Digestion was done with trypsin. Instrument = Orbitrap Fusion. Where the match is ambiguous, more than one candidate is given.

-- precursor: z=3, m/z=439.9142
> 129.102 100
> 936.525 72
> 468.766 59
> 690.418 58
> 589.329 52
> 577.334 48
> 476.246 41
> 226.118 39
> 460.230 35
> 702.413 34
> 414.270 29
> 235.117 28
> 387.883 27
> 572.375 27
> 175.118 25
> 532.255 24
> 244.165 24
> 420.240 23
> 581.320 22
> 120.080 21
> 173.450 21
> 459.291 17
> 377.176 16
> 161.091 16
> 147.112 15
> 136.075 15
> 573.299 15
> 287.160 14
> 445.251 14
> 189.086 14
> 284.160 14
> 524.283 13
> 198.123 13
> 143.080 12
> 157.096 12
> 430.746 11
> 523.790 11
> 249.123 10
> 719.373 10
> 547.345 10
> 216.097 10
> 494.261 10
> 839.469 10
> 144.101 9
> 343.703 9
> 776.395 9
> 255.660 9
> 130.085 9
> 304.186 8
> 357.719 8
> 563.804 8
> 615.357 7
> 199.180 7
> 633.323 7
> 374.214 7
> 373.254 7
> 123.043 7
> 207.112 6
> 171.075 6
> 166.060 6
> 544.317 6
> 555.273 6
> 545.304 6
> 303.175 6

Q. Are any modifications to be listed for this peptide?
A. No, there is none to report.

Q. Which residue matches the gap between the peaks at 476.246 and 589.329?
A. Taking the difference yields 113.083, in agreement with leucine or isoleucine (L/I), residue mass 113.084.

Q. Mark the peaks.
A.
129.102 → a2
157.096 → b2
175.118 → y1
377.176 → y3
387.883 → y10^3
420.240 → y7^2
460.230 → int(PQPH)
468.766 → y8^2
476.246 → y4
523.790 → y9-H2O^2
524.283 → y9-NH3^2
563.804 → b11-NH3^2
581.320 → y10^2
589.329 → y5
702.413 → y6
839.469 → y7
936.525 → y8

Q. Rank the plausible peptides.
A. GVPQPHILVSDR
Probability: 99%